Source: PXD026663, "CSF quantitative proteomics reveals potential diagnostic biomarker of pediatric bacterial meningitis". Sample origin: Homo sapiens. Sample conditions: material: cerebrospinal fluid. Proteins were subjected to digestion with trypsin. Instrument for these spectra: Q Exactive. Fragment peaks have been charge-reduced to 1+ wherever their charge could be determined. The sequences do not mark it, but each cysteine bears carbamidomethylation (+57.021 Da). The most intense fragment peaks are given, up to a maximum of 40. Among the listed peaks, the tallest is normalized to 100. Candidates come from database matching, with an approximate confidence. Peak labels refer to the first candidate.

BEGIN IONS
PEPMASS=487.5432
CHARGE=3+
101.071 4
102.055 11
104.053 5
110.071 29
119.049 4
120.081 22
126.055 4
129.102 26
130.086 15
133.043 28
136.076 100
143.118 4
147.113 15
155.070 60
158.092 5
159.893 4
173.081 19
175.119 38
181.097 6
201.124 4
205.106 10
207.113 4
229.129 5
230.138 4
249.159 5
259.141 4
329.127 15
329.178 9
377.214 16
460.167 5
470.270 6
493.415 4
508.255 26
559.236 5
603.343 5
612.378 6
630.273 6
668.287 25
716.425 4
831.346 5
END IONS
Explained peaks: M immonium (104.053), a1 (133.043), Y immonium (136.076), y1-NH3 (158.092), y1 (175.119), y2-NH3 (259.141), b3 (329.127), y3 (377.214), b4 (460.167), y4 (508.255), b5 (559.236), b6 (630.273), y5 (668.287), y6 (831.346)
Potential peptides:
* CPAMVAYCMTTR, probability 99%
Modified residues: only the fixed ones | Theoretical neutral mass: 1459.6080 Da | Precursor error: -0.2 ppm | Share of listed intensity explained: 50% | Bond coverage: 8 of 11 | Observed mass: 1459.608 Da